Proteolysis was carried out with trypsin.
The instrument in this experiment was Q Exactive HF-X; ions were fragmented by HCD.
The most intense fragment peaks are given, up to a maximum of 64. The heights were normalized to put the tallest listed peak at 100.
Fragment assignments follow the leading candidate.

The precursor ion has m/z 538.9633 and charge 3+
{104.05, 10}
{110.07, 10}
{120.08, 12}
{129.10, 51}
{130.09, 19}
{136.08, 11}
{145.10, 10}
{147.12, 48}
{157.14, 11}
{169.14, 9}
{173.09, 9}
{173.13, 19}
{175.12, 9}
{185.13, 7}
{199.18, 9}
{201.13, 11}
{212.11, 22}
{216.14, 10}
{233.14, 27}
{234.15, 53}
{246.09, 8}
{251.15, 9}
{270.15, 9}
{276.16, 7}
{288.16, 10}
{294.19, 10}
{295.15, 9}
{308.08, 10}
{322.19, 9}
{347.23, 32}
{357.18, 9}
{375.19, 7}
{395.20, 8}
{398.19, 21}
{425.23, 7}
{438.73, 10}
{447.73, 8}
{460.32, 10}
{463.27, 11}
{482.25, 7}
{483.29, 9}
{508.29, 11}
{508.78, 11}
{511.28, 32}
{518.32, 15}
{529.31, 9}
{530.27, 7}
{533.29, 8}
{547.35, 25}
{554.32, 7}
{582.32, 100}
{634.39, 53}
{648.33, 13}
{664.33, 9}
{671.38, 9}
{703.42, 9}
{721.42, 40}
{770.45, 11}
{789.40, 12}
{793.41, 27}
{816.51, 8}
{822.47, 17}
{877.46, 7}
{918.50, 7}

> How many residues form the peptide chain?
The peptide is 15 residues long.

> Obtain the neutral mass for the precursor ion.
1613.868 Da. Working: subtract the proton mass 1.00728 from the m/z, then multiply by 3.

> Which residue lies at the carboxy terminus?
Lysine [K].

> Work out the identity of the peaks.
- 147.12: y1 +K
- 234.15: y2 +S
- 347.23: y3 +I
- 460.32: y4 +I
- 547.35: y5 +S
- 634.39: y6 +S
- 721.42: y7 +S
- 822.47: y8 +T
- 398.19: b3 +M[Oxidation]IH
- 511.28: b4 +L
- 582.32: b5 +A
- 793.41: b7 +PN
- 447.73: b8 2+ +T
- 129.10: y1-H2O
- 130.09: y1-NH3
- 216.14: y2-H2O
- 918.50: y9-H2O
- 508.29: y10-H2O 2+
- 508.78: y10-NH3 2+
- 518.32: b5-CH4SO
- 438.73: b8-H2O 2+
- 482.25: b9-H2O 2+
- 233.14: a2
- 554.32: a5
- 533.29: prec-NH3 3+
- 157.14: internal LA-CO
- 173.13: internal SI-CO
- 185.13: internal LA
- 201.13: internal SI
- 212.11: internal PN
- 251.15: internal IH
- 270.15: internal SSI-H2O
- 288.16: internal SSI
- 322.19: internal HLA
- 375.19: internal SSSI
- 104.05: imm(M)
- 110.07: imm(H)

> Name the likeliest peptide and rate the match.
M[Oxidation]IHLAPNTSSSIISK - 99%

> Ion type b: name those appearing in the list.
b3, b4, b5, b7 and b8.

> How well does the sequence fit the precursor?
Calculated m/z: 538.9555; error: +14.5 ppm.

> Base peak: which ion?
m/z: 582.32 | Ion: b5 | Description: the first 5 residues (MIHLA), charge 1+

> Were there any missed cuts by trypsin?
No, none.